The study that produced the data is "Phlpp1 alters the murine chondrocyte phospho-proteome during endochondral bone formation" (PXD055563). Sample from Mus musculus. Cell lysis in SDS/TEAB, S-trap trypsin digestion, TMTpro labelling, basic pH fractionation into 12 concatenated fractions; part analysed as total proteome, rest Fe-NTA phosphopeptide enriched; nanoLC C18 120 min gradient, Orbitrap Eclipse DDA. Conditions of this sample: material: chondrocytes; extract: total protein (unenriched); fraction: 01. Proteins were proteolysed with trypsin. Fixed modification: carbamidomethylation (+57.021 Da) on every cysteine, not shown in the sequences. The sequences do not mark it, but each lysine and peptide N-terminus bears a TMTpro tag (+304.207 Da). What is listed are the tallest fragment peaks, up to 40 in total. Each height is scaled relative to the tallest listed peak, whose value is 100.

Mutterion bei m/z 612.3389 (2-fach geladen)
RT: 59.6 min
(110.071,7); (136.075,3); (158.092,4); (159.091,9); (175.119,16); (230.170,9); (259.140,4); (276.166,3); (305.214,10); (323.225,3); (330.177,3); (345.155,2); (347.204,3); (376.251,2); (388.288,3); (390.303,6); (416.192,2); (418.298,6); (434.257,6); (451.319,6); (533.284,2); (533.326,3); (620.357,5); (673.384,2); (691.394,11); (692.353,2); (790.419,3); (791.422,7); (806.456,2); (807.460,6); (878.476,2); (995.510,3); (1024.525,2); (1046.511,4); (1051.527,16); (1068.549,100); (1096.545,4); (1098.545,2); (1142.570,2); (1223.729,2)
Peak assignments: y1-NH3 = 158.092, imm W = 159.091, y1 = 175.119, y2-NH3 = 259.140, y2 = 276.166, intact tag = 305.214, y3-NH3 = 330.177, int(SAW) = 345.155, y3 = 347.204, int(SAWA) = 416.192, b1 = 434.257, y4 = 533.284, b2 = 533.326, b3 = 620.357, b4-H2O = 673.384, b4 = 691.394, y7 = 790.419
Sequences that fit:
* EVSAWATR 0.99
Formula: C48[13C]7H87N13[15N]2O16
Calculated mass: 1222.6631 Da
Mass error: +0.1 ppm
Share of listed intensity explained: 30%
Cleavages seen: 7 of 7
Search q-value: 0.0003
Organism: Mus musculus
Order not shown by the fragments: none